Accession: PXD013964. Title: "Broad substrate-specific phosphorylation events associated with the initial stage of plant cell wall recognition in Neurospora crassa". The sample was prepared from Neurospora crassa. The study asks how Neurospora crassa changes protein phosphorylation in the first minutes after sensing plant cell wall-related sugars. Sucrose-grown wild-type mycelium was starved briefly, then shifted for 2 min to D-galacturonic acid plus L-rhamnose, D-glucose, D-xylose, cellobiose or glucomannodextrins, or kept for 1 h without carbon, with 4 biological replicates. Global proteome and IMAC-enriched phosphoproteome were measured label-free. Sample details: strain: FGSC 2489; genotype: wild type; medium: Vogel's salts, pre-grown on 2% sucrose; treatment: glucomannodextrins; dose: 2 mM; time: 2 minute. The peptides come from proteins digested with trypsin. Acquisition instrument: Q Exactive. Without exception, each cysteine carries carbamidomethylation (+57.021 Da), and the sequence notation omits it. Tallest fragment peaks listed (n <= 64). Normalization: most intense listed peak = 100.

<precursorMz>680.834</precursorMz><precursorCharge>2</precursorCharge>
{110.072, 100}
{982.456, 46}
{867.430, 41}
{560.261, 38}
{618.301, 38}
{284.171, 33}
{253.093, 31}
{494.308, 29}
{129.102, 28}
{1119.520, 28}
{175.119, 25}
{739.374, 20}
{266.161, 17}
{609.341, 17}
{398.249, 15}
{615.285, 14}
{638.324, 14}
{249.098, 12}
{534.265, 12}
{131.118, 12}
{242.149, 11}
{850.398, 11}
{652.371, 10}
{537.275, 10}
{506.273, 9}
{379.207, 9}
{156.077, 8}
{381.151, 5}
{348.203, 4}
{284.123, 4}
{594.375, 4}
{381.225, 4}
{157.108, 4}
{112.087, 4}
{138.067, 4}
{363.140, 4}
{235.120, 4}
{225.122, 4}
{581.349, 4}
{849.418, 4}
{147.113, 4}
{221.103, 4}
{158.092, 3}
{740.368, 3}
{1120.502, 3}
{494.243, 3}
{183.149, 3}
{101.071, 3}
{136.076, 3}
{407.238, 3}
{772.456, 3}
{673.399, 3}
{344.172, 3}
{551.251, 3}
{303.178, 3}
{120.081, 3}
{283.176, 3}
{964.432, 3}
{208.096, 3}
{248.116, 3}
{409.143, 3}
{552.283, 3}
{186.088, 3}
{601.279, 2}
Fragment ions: 110.072 (Imm-H); 982.456 (y8); 867.430 (y7); 560.261 (y9++); 253.093 (internal HD); 1119.520 (y9); 175.119 (y1); 739.374 (y6); 615.285 (y10-H2O++); 638.324 (y5); 242.149 (b2); 850.398 (y7-NH3); 537.275 (y4); 379.207 (b3); 381.151 (internal QHD); 157.108 (y1-H2O); 112.087 (Imm-R-NH3); 225.122 (b2-NH3); 849.418 (y7-H2O); 158.092 (y1-NH3); 494.243 (b4); 101.071 (Imm-Q); 551.251 (y9-H2O++); 303.178 (y2); 120.081 (Imm-F); 964.432 (y8-H2O)
Candidate: LQHDQTTSFQR, confident, 99%
Mods: none | Explained intensity: 57% | Protein: FAR1 domain-containing protein (NCU07855, Q7SBV3) | Organism: Neurospora crassa | Residues whose order the peaks leave open: L1-Q2, S8-F9